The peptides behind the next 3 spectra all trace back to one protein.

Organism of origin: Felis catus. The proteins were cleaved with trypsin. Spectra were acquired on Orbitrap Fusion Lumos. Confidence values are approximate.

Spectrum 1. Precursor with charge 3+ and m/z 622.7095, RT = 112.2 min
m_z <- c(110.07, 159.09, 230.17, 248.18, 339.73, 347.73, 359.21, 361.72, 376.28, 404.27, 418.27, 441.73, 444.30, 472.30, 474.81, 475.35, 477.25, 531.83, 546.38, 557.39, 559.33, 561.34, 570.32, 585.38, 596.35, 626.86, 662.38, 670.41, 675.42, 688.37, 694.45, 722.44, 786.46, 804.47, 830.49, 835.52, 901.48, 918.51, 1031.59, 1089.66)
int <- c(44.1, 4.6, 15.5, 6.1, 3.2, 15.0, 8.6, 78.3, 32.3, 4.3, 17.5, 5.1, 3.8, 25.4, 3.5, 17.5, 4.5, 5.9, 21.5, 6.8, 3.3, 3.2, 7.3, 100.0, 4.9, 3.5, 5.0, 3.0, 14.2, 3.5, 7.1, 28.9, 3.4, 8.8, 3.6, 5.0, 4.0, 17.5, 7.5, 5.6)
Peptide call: (tmt)-ELLHLLNEEAVK(tmt) (confident, 99%)
Ion assignments: {"376.28": "y1", "475.35": "y2", "546.38": "y3", "675.42": "y4", "804.47": "y5", "918.51": "y6", "1031.59": "y7", "359.21": "b1", "472.30": "b2", "585.38": "b3", "722.44": "b4", "361.72": "b4 2+", "835.52": "b5", "418.27": "b5 2+", "474.81": "b6 2+", "531.83": "b7 2+", "596.35": "b8 2+", "786.46": "y5-H2O", "901.48": "y6-NH3", "444.30": "a2", "557.39": "a3", "694.45": "a4", "110.07": "imm(H)", "230.17": "cleaved tag"}

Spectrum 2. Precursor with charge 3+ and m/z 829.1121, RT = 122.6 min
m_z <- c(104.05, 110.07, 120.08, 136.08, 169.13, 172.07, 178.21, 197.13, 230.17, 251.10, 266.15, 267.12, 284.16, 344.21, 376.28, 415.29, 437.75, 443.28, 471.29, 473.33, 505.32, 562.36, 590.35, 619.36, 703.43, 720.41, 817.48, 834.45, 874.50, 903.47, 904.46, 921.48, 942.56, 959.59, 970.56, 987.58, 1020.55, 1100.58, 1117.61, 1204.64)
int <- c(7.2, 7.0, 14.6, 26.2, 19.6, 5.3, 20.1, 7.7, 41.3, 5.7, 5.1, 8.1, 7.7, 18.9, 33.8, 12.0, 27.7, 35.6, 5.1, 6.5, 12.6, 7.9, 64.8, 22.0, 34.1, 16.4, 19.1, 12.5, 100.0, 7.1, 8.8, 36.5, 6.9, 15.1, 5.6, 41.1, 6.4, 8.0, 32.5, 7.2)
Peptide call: (tmt)-NVFINGIMYSPVSNTNEK(tmt) (confident, 99%)
Ion assignments: {"376.28": "y1", "505.32": "y2", "619.36": "y3", "720.41": "y4", "834.45": "y5", "921.48": "y6", "1020.55": "y7", "1117.61": "y8", "1204.64": "y9", "344.21": "b1", "443.28": "b2", "590.35": "b3", "703.43": "b4", "817.48": "b5", "874.50": "b6", "987.58": "b7", "903.47": "y6-H2O", "904.46": "y6-NH3", "1100.58": "y8-NH3", "970.56": "b7-NH3", "415.29": "a2", "562.36": "a3", "959.59": "a7", "169.13": "PV-CO internal", "172.07": "NG internal", "197.13": "PV internal", "251.10": "YS internal", "266.15": "SPV-H2O internal", "284.16": "SPV internal", "104.05": "imm(M)", "120.08": "imm(F)", "136.08": "imm(Y)", "230.17": "cleaved tag"}

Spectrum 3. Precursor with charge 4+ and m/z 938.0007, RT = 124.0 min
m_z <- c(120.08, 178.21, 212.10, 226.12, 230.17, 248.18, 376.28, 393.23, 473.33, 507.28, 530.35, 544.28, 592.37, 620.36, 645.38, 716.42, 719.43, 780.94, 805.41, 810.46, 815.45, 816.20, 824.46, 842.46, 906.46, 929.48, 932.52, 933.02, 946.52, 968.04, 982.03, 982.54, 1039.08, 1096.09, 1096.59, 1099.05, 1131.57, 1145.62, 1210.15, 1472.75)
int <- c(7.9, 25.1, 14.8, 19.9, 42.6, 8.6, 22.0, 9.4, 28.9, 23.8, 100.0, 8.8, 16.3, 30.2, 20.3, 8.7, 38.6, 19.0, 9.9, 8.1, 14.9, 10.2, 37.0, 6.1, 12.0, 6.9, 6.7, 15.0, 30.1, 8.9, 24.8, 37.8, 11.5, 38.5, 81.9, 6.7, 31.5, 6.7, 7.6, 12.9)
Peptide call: (tmt)-YNIVPEK(tmt)EESPFALDVQTVPQTC(cam)DGPK(tmt) (confident, 99%)
Ion assignments: {"376.28": "y1", "473.33": "y2", "530.35": "y3", "645.38": "y4", "805.41": "y5", "906.46": "y6", "1131.57": "y8", "929.48": "y15 2+", "393.23": "b1", "507.28": "b2", "620.36": "b3", "719.43": "b4", "716.42": "b8 2+", "780.94": "b9 2+", "824.46": "b10 2+", "946.52": "b12 2+", "982.03": "b13 2+", "1096.09": "b15 2+", "1145.62": "b16 2+", "815.45": "b10-H2O 2+", "592.37": "a3", "226.12": "PQ internal", "544.28": "PFALD internal", "120.08": "imm(F)", "230.17": "cleaved tag", "982.54": "b13 2+ M+1", "1096.59": "b15 2+ M+1"}

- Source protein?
  Alpha-2-macroglobulin (A2M, A0ABI7YCN6).

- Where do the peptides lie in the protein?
  NVFINGIMYSPVSNTNEK (638-655), ELLHLLNEEAVK (1155-1166), YNIVPEKEESPFALDVQTVPQTCDGPK (1320-1346).

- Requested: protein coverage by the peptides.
  Of the 1464 residues in the protein, the peptides cover 57, or 4%.